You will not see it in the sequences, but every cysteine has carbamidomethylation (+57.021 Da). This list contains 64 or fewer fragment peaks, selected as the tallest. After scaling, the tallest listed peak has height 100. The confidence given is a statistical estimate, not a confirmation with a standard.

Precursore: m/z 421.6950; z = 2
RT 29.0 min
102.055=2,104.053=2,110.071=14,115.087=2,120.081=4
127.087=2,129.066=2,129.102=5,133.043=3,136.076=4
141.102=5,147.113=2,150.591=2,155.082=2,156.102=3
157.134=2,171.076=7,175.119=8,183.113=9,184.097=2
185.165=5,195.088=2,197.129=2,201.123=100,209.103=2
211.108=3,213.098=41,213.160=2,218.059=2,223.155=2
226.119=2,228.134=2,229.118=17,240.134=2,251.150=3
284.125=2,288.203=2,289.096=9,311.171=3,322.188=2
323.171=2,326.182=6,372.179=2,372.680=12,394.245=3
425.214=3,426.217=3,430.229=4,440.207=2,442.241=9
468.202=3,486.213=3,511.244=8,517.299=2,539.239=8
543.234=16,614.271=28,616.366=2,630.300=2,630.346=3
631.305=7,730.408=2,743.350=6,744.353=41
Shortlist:
1) DLAGCIHG	99%
PTMs: only the fixed ones
Formula: C34H55N11O12S
Calculated mass: 841.3752 Da
Precursor mass error: +0.2 ppm
Intensity explained: 55%
Cleavages seen: 5 of 7
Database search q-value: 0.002
Species: Homo sapiens
Observed mass: 841.375 Da
Specificity: one end was not made by the enzyme
Stretches of unproven order: D1-L2, H7-G8
Explained peaks:
- y2, 213.098
- y3, 326.182
- y4, 486.213
- y5, 543.234
- y6, 614.271
- b2, 229.118
- y2-H2O, 195.088
- y4-H2O, 468.202
- b2-H2O, 211.108
- a2, 201.123
- internal AG, 129.066
- internal GC, 218.059
- internal IH-CO, 223.155
- internal IH, 251.150
- internal AGC, 289.096
- imm(H), 110.071
- imm(C(cam)), 133.043

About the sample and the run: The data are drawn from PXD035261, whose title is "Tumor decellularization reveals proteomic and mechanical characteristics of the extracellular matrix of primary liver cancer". Species of origin: Homo sapiens. Digestion: trypsin. Peptides were fragmented with HCD and the spectra were recorded on Orbitrap Fusion Lumos.